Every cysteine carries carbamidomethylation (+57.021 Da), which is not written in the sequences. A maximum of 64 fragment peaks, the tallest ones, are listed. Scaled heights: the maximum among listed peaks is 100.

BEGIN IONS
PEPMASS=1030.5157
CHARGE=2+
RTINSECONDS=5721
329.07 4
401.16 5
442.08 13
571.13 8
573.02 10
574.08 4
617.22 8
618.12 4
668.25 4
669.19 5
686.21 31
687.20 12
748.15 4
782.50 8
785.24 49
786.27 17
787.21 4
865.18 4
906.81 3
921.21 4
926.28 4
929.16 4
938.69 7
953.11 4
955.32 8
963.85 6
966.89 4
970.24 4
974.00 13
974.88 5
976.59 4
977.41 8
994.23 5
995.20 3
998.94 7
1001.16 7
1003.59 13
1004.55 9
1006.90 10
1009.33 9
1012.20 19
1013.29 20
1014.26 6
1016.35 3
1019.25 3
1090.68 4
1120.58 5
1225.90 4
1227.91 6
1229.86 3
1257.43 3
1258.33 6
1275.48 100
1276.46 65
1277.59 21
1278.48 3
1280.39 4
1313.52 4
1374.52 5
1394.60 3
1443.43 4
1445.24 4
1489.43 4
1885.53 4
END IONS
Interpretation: [Acetyl]-ATNLEDVPTTDLMSELLR
Match probability: 0.99
Modified residues: acetylation on the N-terminus; Chemical formula: C87H146N22O33S; Theoretical neutral mass: 2059.0143 Da; Explained intensity: 57%; Backbone bonds with an ion: 9 of 17; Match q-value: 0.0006; Precursor neutral mass: 2059.017 Da; Stretches of unproven order: T2-N3, P8-L12, S14-E15, L16-R18
Peak identities: 329.07 is b3, 401.16 is y3, 442.08 is b4, 571.13 is b5, 617.22 is y5, 618.12 is y5 13C, 668.25 is b6-18, 669.19 is b6-17, 686.21 is b6, 687.20 is b6 13C, 748.15 is y6, 785.24 is b7, 786.27 is b7 13C, 865.18 is b8-17, 955.32 is a9, 974.00 is y17(2+), 1257.43 is y11-18, 1275.48 is y11, 1276.46 is y11 13C, 1374.52 is y12, 1443.43 is b13

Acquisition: Digest: trypsin. The experiment used CID for fragmentation. MS2 resolution: low (0.5 m/z tolerance).